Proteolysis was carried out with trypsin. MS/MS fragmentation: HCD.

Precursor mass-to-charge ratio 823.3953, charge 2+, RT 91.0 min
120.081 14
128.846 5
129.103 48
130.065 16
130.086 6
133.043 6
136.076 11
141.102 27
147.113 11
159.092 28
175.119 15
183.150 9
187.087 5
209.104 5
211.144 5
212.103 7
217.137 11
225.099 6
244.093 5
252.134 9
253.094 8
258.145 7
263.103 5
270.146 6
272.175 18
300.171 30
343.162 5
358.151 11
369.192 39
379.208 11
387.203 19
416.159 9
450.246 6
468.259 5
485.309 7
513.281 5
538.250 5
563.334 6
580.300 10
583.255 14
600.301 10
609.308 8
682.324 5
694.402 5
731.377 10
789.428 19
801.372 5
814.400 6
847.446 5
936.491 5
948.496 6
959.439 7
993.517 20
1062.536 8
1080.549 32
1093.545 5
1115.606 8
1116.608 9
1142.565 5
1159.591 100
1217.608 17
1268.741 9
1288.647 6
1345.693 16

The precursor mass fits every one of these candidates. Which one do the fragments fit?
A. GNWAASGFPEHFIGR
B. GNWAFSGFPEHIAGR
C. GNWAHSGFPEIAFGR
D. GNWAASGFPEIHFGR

Answer: C

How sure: near certain
Peak annotations: 120.081 [immonium F] | 159.092 [immonium W] | 175.119 [y1] | 358.151 [b3] | 379.208 [y3] | 450.246 [y4] | 563.334 [y5] | 600.301 [y11-H2O++] | 609.308 [y11++] | 789.428 [y7] | 814.400 [p-H2O++] | 936.491 [y8] | 993.517 [y9] | 1062.536 [y10-H2O] | 1080.549 [y10] | 1217.608 [y11] | 1288.647 [y12]